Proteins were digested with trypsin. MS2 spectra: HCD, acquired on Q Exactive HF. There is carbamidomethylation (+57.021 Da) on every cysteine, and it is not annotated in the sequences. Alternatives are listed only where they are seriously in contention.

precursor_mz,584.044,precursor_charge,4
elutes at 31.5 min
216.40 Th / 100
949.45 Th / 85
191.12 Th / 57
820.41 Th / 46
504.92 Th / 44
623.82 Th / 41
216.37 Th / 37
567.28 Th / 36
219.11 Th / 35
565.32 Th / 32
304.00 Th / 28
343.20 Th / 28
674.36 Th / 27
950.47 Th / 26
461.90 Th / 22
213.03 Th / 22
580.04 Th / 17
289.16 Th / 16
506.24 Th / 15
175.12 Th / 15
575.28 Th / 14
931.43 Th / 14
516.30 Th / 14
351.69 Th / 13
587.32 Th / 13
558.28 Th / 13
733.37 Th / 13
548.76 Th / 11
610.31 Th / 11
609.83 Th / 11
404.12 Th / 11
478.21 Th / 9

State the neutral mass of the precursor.
The m/z less the proton mass (1.00728), all multiplied by 4, is 2332.147 Da.

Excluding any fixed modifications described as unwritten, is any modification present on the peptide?
Negative.

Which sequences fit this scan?
RLTGHHETSNIHEFSAGVANR
Confidence: 0.99

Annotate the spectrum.
y_1 175.12 | y_2 289.16 | y_7 674.36 | y_9 950.47 | b_5 565.32 | b_6^2 351.69 | b_10^2 567.28 | b_11^2 623.82 | b_12^3 461.90 | b_13^3 504.92 | b_10-H2O^2 558.28
Likely interfering peptide: AFESNIEETK/2 at m/z 584.28, with b_2 219.11 | y_4 506.24 | y_6 733.37 | y_7 820.41 | y_8 949.45